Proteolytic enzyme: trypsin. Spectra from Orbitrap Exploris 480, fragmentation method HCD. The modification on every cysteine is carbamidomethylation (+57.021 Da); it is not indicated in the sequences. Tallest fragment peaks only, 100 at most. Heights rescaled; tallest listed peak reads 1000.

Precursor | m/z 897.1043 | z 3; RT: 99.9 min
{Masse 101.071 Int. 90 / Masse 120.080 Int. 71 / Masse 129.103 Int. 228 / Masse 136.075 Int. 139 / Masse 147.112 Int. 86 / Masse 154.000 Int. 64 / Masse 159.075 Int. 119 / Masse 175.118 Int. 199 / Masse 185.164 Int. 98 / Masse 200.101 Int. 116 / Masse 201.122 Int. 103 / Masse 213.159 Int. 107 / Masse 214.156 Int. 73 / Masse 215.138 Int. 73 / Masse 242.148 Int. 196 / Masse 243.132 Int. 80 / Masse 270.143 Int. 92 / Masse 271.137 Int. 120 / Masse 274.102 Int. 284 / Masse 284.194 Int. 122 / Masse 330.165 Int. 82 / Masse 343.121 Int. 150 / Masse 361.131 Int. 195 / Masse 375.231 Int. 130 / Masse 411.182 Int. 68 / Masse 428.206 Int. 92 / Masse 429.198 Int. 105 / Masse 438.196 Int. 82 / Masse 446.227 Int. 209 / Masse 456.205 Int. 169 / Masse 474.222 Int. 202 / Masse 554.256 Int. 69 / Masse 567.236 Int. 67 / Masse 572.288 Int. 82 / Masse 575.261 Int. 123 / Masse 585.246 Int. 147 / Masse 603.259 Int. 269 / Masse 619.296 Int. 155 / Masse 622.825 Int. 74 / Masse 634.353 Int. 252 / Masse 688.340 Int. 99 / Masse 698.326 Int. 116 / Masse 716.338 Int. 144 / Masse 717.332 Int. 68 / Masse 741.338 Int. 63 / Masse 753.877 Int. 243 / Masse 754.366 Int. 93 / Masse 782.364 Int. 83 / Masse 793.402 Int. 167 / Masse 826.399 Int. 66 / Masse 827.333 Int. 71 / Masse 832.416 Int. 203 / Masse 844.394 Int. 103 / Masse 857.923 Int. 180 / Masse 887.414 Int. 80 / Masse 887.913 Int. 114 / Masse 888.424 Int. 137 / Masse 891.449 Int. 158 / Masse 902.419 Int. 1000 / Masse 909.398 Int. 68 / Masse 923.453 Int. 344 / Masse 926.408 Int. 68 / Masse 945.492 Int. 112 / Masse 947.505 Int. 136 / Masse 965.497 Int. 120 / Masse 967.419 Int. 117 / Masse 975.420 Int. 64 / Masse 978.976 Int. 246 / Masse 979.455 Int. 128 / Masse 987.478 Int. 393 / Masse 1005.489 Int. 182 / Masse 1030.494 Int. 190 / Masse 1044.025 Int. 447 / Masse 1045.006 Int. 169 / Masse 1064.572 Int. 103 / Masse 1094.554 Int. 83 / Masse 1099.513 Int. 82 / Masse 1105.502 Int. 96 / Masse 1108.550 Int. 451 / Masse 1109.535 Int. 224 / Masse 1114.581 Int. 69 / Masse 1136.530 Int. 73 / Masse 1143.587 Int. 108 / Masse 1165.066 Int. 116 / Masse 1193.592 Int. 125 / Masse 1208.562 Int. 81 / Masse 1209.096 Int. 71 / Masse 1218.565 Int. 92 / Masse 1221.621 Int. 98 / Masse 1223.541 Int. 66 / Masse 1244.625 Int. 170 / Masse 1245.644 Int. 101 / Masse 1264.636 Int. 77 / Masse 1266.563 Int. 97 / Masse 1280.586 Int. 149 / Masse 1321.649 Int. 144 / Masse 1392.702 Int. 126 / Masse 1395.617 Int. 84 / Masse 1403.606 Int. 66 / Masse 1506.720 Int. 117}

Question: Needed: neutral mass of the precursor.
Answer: In daltons, 2688.291, from (m/z − 1.00728) × 3.

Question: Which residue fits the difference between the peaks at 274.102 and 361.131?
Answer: The step is 87.029; serine (S) has residue mass 87.032 and matches it.

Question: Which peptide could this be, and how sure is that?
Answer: TGDSLELQMENGGITLKPADEDLSR 0.99

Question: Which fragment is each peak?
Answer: {"y(8)": 902.419, "y(20)^2": 1108.550, "y(19)^2": 1044.025, "y(18)^2": 987.478, "y(17)^2": 923.453, "b(3)": 274.102, "b(6)": 603.259, "y(18)-17^2": 978.976, "b(5)": 474.222, "y(1)": 175.118, "int(LQ)": 242.148, "b(4)": 361.131, "y(9)": 1030.494, "y(16)^2": 857.923, "y(11)": 1244.625, "b(5)-18": 456.205, "y(15)^2": 793.402, "y(5)": 619.296, "b(4)-18": 343.121, "b(6)-18": 585.246, "b(7)": 716.338, "y(3)": 375.231, "a(6)": 575.261, "b(2)": 159.075, "b(7)-18": 698.326, "y(21)^2": 1165.066, "y(10)": 1143.587, "b(8)": 844.394, "int(SL)": 201.122, "imm Q": 101.071, "int(SLE)": 330.165, "y(20)-18^2": 1099.513, "int(LE)": 243.132, "y(11)^2": 622.825, "int(IT)": 215.138, "b(8)-18": 826.399, "b(9)": 975.420}
Likely interfering peptide: AQAMAGAEVMTVPAAFTK (2+), giving y(1) 147.112, b(2) 200.101, b(3) 271.137, y(6) 634.353, y(10) 1064.572, y(14) 1392.702